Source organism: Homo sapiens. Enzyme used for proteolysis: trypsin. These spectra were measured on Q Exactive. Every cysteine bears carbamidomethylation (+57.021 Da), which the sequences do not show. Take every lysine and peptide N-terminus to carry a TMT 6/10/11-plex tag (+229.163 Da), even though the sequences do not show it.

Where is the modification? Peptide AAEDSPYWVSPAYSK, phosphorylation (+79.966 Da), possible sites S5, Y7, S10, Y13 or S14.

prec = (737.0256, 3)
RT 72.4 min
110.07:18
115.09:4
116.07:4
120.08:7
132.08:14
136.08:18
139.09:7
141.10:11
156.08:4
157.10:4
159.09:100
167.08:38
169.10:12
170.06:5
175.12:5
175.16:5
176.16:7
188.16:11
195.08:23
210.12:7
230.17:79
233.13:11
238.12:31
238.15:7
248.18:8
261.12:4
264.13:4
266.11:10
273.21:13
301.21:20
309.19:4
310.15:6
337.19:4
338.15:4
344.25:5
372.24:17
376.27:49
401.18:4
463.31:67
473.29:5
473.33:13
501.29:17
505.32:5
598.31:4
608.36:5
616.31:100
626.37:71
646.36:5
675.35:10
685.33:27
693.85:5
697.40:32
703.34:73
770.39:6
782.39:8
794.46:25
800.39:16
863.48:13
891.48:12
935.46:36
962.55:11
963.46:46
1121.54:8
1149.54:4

Compatible with b7 at 963.46 and b8 at 1149.54: S10. Not compatible: Y7. The modification must be on S10, not on Y13, to fit y3 at 626.37, y4 at 697.40 and y5 at 794.46. On the basis of y2 at 463.31, y3 at 626.37 and y4 at 697.40, the site that fits is S10, not S14. The modification is assigned to S10: AAEDSPYWVS[+79.9663]PAYSK.

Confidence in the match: 0.99
Annotated peaks:
W immonium: 159.09
b4: 616.31
cleaved tag: 230.17
b5: 703.34
y3: 626.37
y2: 463.31
y1: 376.27
b7: 963.46
a7: 935.46
y4: 697.40
b5-H2O: 685.33
y5: 794.46
b1: 301.21
Y immonium: 136.08
b3: 501.29
b2: 372.24
b6: 800.39
a1: 273.21
y6-H3PO4: 863.48
internal PA: 169.10
internal PY-CO: 233.13
y7-H3PO4: 962.55
internal PA-CO: 141.10
a5: 675.35
b6-H2O: 782.39
a8: 1121.54
a3: 473.29
a2: 344.25
y3-H2O: 608.36
b4-H2O: 598.31
internal PY: 261.12
b8: 1149.54